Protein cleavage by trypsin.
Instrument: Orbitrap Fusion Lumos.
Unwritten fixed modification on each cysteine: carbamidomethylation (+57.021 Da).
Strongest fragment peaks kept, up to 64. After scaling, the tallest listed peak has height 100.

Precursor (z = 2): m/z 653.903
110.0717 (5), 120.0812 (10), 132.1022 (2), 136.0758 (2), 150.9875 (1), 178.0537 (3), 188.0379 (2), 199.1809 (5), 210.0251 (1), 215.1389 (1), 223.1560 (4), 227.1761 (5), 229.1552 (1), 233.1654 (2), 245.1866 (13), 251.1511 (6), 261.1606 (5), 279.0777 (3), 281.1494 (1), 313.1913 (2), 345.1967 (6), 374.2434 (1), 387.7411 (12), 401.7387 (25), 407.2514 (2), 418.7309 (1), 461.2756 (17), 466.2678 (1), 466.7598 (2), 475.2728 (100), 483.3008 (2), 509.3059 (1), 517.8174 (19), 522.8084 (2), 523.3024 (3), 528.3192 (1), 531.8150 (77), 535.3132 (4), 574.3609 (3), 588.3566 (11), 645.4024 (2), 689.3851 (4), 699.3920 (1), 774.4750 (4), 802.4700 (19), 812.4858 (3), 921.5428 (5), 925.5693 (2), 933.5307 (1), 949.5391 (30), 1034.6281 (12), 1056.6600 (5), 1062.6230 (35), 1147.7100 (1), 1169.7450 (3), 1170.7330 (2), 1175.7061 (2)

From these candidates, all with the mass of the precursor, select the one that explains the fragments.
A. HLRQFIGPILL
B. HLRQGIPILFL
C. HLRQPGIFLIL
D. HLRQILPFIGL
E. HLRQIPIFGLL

Answer: C (HLRQPGIFLIL). b and y ion matches: 13 for A, 10 for B, 17 for C, 8 for D and 11 for E.

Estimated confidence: 99%
Labelled peaks: y1 at 132.1022, y2 at 245.1866, y9 at 1056.6600, y10 at 1169.7450, b2 at 251.1511, b3 at 407.2514, b4 at 535.3132, b6 at 689.3851, b6^2 at 345.1967, b7 at 802.4700, b7^2 at 401.7387, b8 at 949.5391, b8^2 at 475.2728, b9 at 1062.6230, b9^2 at 531.8150, b10 at 1175.7061, b10^2 at 588.3566, y2-18 at 227.1761, b8-18^2 at 466.2678, b8-17^2 at 466.7598, b9-18^2 at 522.8084, b9-17^2 at 523.3024, a2 at 223.1560, a7 at 774.4750, a8 at 921.5428, a9 at 1034.6281, a10 at 1147.7100, internal-IF-28 at 233.1654, internal-IF at 261.1606, internal-IFL at 374.2434, internal-PGIFL at 528.3192, imm H at 110.0717, imm F at 120.0812